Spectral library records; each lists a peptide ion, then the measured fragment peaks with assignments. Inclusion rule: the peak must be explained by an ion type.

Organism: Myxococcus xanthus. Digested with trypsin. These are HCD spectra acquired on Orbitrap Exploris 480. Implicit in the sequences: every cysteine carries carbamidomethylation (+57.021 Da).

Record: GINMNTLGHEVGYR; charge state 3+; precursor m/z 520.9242
285.156 20 b3
380.689 15 y6²⁺
395.202 32 y3
409.200 30 y7²⁺
465.745 16 y8²⁺
494.275 26 y4
516.266 35 y9²⁺
564.283 14 y10-H2O²⁺
564.778 17 y10-NH3²⁺
573.287 53 y10²⁺
623.313 29 y5
638.807 37 y11²⁺
687.315 42 y12-NH3²⁺
695.830 78 y12²⁺
760.373 27 y6
817.392 100 y7
930.481 37 y8
1031.522 24 y9
1145.568 26 y10
Reliability: near certain

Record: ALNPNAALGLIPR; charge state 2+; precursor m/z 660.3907
255.146 7 y2-NH3
272.172 32 y2
283.140 14 int. PNA
299.171 16 b3
354.179 6 int. PNAA
385.257 12 y3
397.183 4 int. NPNA
467.259 5 int. PNAAL
493.241 5 b5-NH3
498.339 5 y4
511.312 49 y10²⁺
555.361 44 y5
559.820 8 y11-NH3²⁺
651.876 4 prec-NH3²⁺
668.446 35 y6
739.483 38 y7
810.519 32 y8
924.560 19 y9
935.520 5 b10
1004.582 3 y10-NH3
1021.615 100 y10
1135.653 14 y11
Reliability: near certain

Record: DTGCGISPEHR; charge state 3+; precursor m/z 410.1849
256.094 11 b3-H2O
269.640 49 y4²⁺
275.081 25 int. GCG
312.178 96 y2
313.155 28 y5²⁺
331.144 14 int. CGI
398.206 15 y7²⁺
441.222 21 y3
478.225 15 y8²⁺
506.742 16 y9²⁺
520.260 14 y4-H2O
538.274 94 y4
625.304 100 y5
795.418 54 y7
Reliability: near certain

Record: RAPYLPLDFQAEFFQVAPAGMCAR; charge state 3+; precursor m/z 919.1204
261.124 3 int. PY
276.134 11 int. FQ
326.171 5 int. PLD
381.672 13 y7²⁺
406.187 5 y3
423.202 3 int. FFQ
488.258 4 b4
537.298 6 b9²⁺
594.248 7 y5
601.344 45 b5
636.838 13 b11²⁺
665.286 5 y6
701.358 18 b12²⁺
762.338 100 y7
774.895 15 b13²⁺
811.470 4 b7
833.375 81 y8
848.430 8 b14²⁺
912.472 7 b15²⁺
913.449 7 prec-NH3³⁺
926.506 16 b8
932.445 34 y9
961.992 11 b16²⁺
997.516 5 b17²⁺
1060.507 25 y10
1073.582 8 b9
1201.640 11 b10
1207.569 16 y11
1272.678 5 b11
1354.642 7 y12
1401.715 18 b12
1548.781 12 b13
1554.704 4 y14
1695.873 10 b14
Reliability: near certain

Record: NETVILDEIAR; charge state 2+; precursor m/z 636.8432
327.129 42 b3-H2O
345.140 20 b3
359.243 5 y3
426.197 27 b4-H2O
444.210 9 b4
488.284 15 y4
539.289 3 b5-H2O
557.297 3 b5
603.310 29 y5
627.839 5 prec-H2O²⁺
716.393 60 y6
829.477 100 y7
928.546 48 y8
1011.577 2 y9-H2O
1029.596 64 y9
Reliability: near certain